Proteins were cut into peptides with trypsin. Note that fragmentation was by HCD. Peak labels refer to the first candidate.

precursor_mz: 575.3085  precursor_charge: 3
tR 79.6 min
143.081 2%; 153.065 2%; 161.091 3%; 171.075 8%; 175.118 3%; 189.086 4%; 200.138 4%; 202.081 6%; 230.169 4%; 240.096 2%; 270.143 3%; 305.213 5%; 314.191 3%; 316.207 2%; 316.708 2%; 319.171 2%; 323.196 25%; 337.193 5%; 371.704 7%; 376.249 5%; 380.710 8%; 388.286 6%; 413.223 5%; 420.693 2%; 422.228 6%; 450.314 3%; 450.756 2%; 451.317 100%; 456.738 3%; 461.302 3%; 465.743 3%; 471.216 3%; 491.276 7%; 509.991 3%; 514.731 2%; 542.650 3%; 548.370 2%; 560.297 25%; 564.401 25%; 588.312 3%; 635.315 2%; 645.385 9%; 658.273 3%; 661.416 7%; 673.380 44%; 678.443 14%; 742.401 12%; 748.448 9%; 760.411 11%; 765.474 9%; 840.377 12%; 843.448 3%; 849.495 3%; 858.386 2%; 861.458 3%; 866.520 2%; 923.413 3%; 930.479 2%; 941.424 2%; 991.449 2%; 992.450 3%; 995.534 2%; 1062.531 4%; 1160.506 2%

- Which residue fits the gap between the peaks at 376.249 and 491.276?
  The gap comes to 115.027. The residue that fits is aspartate (D), residue mass 115.027.

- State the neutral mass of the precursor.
  From (m/z − 1.00728) × 3 we get 1722.904 Da.

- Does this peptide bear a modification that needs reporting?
  Yes. Reportable: a TMTpro tag on the N-terminus, phosphorylation on S3 and a TMTpro tag on K10.

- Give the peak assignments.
  451.32 y1 +K[+304.2071], 564.40 y2 +I, 678.44 y3 +N, 765.47 y4 +S, 866.52 y5 +T, 376.25 b1 +[+304.2071]-A, 491.28 b2 +D, 658.27 b3 +S[+79.9663], 858.39 b5 +IS, 1160.51 b8 +TSN, 661.42 y3-17, 748.45 y4-17, 849.50 y5-17, 560.30 b3-98, 673.38 b4-98, 760.41 b5-98, 840.38 b5-18, 861.46 b6-98, 941.42 b6-18, 1062.53 b8-98, 542.65 precursor-98(3+), 161.09 int. ST-28, 171.08 int. ST-18, 189.09 int. ST, 202.08 int. SN, 305.21 tag ion

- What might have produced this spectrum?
  [+304.2071]-ADS[+79.9663]ISTSNIK[+304.2071]
Confidence: 99%

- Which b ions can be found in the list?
  b1, b2, b3, b5 and b8.